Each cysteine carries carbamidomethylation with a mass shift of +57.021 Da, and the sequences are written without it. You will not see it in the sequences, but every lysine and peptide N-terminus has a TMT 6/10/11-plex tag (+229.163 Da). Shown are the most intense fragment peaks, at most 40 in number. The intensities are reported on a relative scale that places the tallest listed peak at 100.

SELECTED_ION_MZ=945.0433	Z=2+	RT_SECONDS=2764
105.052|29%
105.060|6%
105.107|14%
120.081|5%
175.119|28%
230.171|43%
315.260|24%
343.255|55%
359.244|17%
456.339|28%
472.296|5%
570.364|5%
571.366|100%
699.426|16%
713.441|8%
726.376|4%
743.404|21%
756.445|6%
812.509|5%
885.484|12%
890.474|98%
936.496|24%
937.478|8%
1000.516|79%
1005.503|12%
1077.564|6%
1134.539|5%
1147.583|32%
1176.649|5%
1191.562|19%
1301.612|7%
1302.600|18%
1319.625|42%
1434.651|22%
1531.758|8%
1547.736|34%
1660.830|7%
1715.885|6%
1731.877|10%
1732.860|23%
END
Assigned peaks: 230.171 whole tag, 359.244 y1-NH3, 472.296 b2, 713.441 b5, 812.509 b6, 1077.564 y8, 1176.649 y9
ID: ELAGIVGSLNSENK
Posterior probability: 55%
Could also be: ILQEAWVEGRRFR [15%]
Different peptides fit this precursor.
Observed mass: 1888.072 Da
Probably mixed in: ILDQGEDFPASELAR, 2+, precursor 945.50. Ions: 175.119 y1, 456.339 b2, 571.366 b3, 699.426 b4, 743.404 y7, 756.445 b5, 885.484 b6, 890.474 y8, 1000.516 b7, 1005.503 y9, 1134.539 y10, 1147.583 b8, 1191.562 y11, 1319.625 y12, 1434.651 y13, 1531.758 b12, 1547.736 y14

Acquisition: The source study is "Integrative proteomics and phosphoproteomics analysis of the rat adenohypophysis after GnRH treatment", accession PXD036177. Sample from Rattus norvegicus. Experimental condition: material: adenohypophysis; multiplexed conditions: negative control and GnRH (gonadorelin) treated. Peptides were generated by digestion with trypsin. Spectra from Q Exactive HF, fragmentation method HCD.